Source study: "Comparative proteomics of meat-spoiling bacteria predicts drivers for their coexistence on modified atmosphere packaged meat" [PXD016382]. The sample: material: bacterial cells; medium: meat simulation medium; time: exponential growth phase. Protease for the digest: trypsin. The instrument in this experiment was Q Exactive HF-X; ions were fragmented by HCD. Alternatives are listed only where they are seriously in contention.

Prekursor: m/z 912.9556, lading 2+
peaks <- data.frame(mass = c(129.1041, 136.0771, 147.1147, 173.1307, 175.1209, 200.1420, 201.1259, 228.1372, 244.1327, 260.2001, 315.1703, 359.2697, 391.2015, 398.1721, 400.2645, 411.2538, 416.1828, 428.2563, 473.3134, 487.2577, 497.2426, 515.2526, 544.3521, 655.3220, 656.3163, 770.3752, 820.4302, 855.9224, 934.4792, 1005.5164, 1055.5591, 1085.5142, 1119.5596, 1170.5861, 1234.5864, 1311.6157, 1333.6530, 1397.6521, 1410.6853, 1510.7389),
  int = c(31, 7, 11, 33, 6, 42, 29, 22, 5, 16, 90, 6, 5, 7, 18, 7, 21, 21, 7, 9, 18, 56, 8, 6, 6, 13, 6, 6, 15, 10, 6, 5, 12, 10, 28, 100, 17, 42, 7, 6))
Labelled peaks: 147.1147 y1+ +K | 260.2001 y2+ +L | 359.2697 y3+ +V | 473.3134 y4+ +N | 544.3521 y5+ +A | 820.4302 y7+ +EM[Oxidation] | 934.4792 y8+ +N | 1005.5164 y9+ +A | 1119.5596 y10+ +N | 1234.5864 y11+ +D | 1397.6521 y12+ +Y | 1510.7389 y13+ +I | 201.1259 b2+ +TV | 315.1703 b3+ +N | 428.2563 b4+ +I | 129.1041 y1-H2O+ | 1055.5591 y10-CH4SO+ | 1170.5861 y11-CH4SO+ | 1333.6530 y12-CH4SO+ | 173.1307 a2+ | 200.1420 NI-CO internal | 228.1372 NI internal | 391.2015 NIY internal | 136.0771 immonium Y
Rank 1: TVNIYDNANEM[Oxidation]ANVLK
Probability correct: 0.99
Modified residues: oxidation on M11
Mass error: +13.3 ppm
Share of listed intensity explained: 62%
Cleavages seen: 13 of 15
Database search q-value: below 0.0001